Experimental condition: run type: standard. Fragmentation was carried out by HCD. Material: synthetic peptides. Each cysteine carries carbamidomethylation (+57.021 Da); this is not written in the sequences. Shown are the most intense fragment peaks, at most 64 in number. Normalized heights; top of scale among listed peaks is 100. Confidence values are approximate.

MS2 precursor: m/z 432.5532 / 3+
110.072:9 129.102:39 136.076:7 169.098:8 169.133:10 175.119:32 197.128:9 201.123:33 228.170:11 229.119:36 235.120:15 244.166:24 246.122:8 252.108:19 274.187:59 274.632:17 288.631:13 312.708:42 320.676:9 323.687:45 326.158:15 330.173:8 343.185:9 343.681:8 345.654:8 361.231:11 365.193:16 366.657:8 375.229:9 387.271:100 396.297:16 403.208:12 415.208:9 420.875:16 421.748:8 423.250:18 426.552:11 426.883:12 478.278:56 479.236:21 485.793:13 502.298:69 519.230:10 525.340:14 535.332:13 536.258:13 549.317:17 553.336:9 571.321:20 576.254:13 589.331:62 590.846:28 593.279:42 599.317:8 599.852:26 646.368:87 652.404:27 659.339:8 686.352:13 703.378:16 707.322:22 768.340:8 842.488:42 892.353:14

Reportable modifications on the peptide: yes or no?
No modifications to list.

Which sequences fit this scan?
GGHLNGGNSDLVR
Match confidence: confident

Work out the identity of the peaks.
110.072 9 immonium H
129.102 39 ?
136.076 7 ?
169.098 8 ?
169.133 10 ?
175.119 32 y1+
197.128 9 ?
201.123 33 internal-DL-CO
228.170 11 ?
229.119 36 internal-DL
235.120 15 ?
244.166 24 ?
246.122 8 ?
252.108 19 b3+
274.187 59 y2+
274.632 17 ?
288.631 13 b7-NH3++
312.708 42 ?
320.676 9 ?
323.687 45 ?
326.158 15 ?
330.173 8 ?
343.185 9 y6-H2O++
343.681 8 y6-NH3++
345.654 8 b8-NH3++
361.231 11 ?
365.193 16 b4+
366.657 8 ?
375.229 9 ?
387.271 100 y3+
396.297 16 ?
403.208 12 ?
415.208 9 ?
420.875 16 ?
421.748 8 ?
423.250 18 ?
426.552 11 parent-H2O+++
426.883 12 parent-H2O+++ isotope
478.278 56 ?
479.236 21 b5+
485.793 13 ?
502.298 69 y4+
519.230 10 b6-NH3+
525.340 14 ?
535.332 13 ?
536.258 13 b6+
549.317 17 ?
553.336 9 ?
571.321 20 y5-H2O+
576.254 13 b7-NH3+
589.331 62 y5+
590.846 28 ?
593.279 42 b7+
599.317 8 ?
599.852 26 ?
646.368 87 ?
652.404 27 ?
659.339 8 ?
686.352 13 y6-NH3+
703.378 16 y6+
707.322 22 b8+
768.340 8 ?
842.488 42 ?
892.353 14 b10-NH3+